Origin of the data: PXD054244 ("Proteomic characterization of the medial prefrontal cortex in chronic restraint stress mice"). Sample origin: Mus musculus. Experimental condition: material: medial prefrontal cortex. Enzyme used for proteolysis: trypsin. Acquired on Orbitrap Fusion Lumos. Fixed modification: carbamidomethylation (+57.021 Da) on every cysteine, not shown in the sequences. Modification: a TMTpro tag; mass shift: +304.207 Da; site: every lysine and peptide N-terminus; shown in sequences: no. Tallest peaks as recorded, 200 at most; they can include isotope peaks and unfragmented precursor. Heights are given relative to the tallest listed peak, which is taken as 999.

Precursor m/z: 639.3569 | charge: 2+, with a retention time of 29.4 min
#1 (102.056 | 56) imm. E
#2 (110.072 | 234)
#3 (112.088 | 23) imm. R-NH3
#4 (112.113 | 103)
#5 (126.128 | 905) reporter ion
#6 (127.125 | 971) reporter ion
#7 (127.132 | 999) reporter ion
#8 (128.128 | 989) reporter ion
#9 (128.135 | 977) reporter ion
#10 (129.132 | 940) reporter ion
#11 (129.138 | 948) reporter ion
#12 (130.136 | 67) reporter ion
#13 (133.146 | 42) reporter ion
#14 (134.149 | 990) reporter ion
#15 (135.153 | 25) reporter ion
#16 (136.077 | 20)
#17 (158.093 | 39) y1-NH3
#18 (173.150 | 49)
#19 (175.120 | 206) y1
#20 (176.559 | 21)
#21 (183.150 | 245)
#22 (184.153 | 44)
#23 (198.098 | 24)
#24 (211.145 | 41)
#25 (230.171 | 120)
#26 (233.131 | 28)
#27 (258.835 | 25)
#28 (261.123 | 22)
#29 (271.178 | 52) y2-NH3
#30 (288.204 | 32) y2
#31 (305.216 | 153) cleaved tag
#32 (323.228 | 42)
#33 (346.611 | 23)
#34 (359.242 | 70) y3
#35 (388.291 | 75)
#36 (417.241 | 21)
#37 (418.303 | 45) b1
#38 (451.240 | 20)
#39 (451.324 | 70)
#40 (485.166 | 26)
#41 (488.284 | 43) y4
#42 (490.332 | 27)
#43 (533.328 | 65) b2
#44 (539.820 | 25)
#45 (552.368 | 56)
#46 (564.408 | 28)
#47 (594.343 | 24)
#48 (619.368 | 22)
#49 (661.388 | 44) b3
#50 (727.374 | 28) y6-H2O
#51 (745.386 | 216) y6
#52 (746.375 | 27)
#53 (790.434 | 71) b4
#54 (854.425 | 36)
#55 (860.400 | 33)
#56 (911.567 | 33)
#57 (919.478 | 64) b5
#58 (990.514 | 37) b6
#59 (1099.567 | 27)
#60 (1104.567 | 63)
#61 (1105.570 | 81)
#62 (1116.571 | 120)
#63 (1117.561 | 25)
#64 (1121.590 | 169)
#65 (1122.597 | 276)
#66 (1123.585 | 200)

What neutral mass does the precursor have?
1276.699 Da, from (m/z − 1.00728) × 2.

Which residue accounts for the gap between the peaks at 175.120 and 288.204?
Observed 113.084, residue mass 113.084, matched to leucine or isoleucine (L/I).

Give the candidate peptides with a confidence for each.
- LDQEEALR	near certain

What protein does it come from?
Ankyrin repeat domain 50 (Ankrd50, F7BE84), residues 237 to 244.

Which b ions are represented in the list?
b1, b2, b3, b4, b5 and b6.